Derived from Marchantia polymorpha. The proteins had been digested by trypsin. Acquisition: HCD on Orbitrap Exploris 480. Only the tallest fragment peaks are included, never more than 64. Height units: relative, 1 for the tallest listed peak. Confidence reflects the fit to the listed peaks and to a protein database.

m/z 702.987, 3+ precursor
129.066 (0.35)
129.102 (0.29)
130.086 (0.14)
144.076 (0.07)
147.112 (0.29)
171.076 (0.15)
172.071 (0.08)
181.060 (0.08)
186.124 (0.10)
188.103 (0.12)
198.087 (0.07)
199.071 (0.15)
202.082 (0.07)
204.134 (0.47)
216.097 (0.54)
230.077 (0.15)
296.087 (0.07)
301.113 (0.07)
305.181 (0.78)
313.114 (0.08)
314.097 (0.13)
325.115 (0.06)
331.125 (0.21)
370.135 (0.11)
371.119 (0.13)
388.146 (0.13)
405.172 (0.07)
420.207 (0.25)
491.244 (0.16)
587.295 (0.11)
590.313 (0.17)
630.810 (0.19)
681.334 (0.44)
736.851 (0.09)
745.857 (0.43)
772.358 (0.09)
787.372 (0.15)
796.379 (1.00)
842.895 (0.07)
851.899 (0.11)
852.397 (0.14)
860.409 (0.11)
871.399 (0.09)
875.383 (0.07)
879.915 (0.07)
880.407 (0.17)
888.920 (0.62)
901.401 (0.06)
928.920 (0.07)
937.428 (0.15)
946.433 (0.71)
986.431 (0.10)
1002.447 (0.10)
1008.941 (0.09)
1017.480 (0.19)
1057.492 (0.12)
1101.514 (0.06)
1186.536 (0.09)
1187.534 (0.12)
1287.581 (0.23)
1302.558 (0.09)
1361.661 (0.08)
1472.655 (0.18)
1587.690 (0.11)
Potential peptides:
1. TNDGQTETSRPQSDVADTGK [firm, 99%]
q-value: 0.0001
Measured neutral mass: 2105.939 Da
Order not shown by the fragments: T1-N2, Q12-D14
Fragment annotation: y1-H2O at 129.102 | y1-NH3 at 130.086 | y1 at 147.112 | y2-H2O at 186.124 | a2 at 188.103 | b2-H2O at 198.087 | b2-NH3 at 199.071 | int ND-CO at 202.082 | y2 at 204.134 | b2 at 216.097 | int ND at 230.077 | int DGQ at 301.113 | y3 at 305.181 | b3-H2O at 313.114 | b3-NH3 at 314.097 | b3 at 331.125 | b4-H2O at 370.135 | b4-NH3 at 371.119 | b4 at 388.146 | y4 at 420.207 | y5 at 491.244 | y11^2 at 587.295 | y6 at 590.313 | y12^2 at 630.810 | y13^2 at 681.334 | y14-H2O^2 at 736.851 | y14^2 at 745.857 | y15-H2O^2 at 787.372 | y15^2 at 796.379 | y16-NH3^2 at 851.899 | y16-NH3^2+i at 852.397 | y16^2 at 860.409 | y17-H2O^2 at 879.915 | y17-NH3^2 at 880.407 | y17^2 at 888.920 | y18-H2O^2 at 937.428 | y18^2 at 946.433 | y10 at 1017.480 | b11 at 1187.534 | y13 at 1361.661